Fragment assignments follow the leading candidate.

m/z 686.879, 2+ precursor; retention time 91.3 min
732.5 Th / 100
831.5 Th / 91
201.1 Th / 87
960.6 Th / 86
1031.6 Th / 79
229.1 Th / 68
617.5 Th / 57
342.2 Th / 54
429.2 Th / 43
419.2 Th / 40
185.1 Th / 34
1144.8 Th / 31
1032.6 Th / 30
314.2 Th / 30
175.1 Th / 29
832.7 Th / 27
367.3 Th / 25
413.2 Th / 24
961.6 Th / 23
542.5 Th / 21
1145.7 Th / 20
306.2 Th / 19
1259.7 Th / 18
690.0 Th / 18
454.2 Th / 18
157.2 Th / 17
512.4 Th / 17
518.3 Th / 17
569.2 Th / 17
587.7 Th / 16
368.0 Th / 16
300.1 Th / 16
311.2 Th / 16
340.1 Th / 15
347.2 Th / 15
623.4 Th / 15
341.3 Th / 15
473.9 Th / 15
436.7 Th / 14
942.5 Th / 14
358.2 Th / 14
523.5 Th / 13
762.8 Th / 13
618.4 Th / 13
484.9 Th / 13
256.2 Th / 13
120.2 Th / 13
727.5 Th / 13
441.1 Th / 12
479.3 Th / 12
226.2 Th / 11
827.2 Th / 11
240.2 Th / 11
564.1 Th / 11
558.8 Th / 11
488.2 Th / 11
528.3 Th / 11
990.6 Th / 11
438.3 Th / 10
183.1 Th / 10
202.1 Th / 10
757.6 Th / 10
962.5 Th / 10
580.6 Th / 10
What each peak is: y1-H2O at 157.2 | y1 at 175.1 | a2 at 201.1 | b2 at 229.1 | y2 at 306.2 | a3 at 314.2 | b3 at 342.2 | b4 at 413.2 | y3 at 419.2 | y4 at 518.3 | b5 at 542.5 | y5 at 617.5 | y5 isotope at 618.4 | b6-H2O at 623.4 | y6 at 732.5 | y7 at 831.5 | y7 isotope at 832.7 | y8-H2O at 942.5 | y8 at 960.6 | y8 isotope at 961.6 | y9 at 1031.6 | y9 isotope at 1032.6 | y10 at 1144.8 | y10 isotope at 1145.7 | y11 at 1259.7
Hits:
  IDLAEVDVVLMR, probability 0.99
Chemical formula: C60H105N15O19S | Theoretical neutral mass: 1371.7432 Da | Protein: Glutathione synthetase (gshB, A0AAX3WL19) | Residues: 76-87

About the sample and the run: The biological material was derived from Methylorubrum extorquens PA1. Recorded for this sample: strain: PA1; material: bacterial cells. The digestion used trypsin. The spectra come from Orbitrap Fusion, and fragmentation was by HCD. MS2 resolution: low (0.5 m/z tolerance).